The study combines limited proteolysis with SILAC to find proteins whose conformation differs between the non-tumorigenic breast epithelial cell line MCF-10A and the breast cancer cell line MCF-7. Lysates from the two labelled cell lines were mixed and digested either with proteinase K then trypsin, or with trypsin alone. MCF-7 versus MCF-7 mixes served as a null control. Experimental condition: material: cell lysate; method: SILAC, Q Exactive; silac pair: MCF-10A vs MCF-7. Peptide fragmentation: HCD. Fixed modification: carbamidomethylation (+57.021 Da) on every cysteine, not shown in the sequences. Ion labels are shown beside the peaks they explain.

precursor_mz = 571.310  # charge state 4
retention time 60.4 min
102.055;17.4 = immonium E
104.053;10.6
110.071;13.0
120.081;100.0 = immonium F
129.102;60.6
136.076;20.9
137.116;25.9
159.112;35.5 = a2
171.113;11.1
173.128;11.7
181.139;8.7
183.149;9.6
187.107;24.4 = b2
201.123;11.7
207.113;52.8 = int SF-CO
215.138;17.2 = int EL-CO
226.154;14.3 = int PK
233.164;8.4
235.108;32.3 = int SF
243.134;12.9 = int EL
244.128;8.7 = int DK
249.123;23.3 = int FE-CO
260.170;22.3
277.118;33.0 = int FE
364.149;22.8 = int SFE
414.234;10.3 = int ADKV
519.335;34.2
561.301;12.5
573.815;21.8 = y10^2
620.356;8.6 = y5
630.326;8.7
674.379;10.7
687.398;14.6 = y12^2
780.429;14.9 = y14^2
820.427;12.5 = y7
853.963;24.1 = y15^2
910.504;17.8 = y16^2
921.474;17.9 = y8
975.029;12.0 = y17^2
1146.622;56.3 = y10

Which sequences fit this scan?
VSFELFADKVPKTAENFRAL (high, 99%)

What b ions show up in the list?
b2.

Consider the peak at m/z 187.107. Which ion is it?
It is b2 at m/z 187.107: the first 2 residues (VS), charge 1+.

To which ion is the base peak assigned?
m/z 120.081 = immonium F; the immonium ion of phenylalanine.